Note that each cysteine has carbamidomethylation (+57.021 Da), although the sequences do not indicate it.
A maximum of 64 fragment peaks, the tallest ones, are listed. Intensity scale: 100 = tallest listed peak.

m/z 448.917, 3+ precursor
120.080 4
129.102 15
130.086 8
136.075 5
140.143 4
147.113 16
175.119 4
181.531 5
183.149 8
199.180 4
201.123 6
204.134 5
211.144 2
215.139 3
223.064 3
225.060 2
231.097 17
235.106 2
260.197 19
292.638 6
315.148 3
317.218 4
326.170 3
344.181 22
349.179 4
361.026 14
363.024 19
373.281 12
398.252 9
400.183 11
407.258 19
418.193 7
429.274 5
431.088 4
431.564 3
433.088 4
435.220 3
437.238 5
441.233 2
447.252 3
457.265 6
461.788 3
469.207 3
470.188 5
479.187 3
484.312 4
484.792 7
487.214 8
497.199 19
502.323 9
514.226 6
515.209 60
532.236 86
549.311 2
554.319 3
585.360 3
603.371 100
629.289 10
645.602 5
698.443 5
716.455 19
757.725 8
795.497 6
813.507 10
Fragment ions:
147.113 → y1
260.197 → y2
373.281 → y3
502.323 → y4
603.371 → y5
716.455 → y6
813.507 → y7
407.258 → y7(2+)
418.193 → b4
532.236 → b5
629.289 → b6
315.148 → b6(2+)
129.102 → y1-18
130.086 → y1-17
484.312 → y4-18
585.360 → y5-18
698.443 → y6-18
795.497 → y7-18
398.252 → y7-18(2+)
400.183 → b4-18
514.226 → b5-18
515.209 → b5-17
183.149 → internal PL-28
211.144 → internal PL
215.139 → internal LT
231.097 → internal TE
326.170 → internal LTE-18
344.181 → internal LTE
441.233 → internal PLTE
457.265 → internal LTEI
554.319 → internal PLTEI
Shortlist:
1) KSDSNPLTEILK: 99%
Intensity explained: 74%
Source protein: Splicing factor 45 (RBM17, Q96I25)
Neutral mass: 1343.729 Da

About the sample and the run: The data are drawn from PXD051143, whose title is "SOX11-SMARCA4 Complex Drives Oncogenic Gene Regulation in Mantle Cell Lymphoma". Species sampled: Homo sapiens. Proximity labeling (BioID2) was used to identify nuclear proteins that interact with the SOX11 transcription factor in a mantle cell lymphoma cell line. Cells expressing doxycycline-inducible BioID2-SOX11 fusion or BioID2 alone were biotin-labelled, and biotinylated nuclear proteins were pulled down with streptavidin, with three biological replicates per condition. The sample: strain: JVM2; material: nuclear protein extract; genotype: BioID2-SOX11 fusion; treatment: doxycycline 0.1 ug/mL and biotin 50 uM; time: 24 h; extract: streptavidin pull-down of biotinylated proteins. Protein cleavage by trypsin. Instrument and fragmentation method: Orbitrap Fusion Lumos, HCD.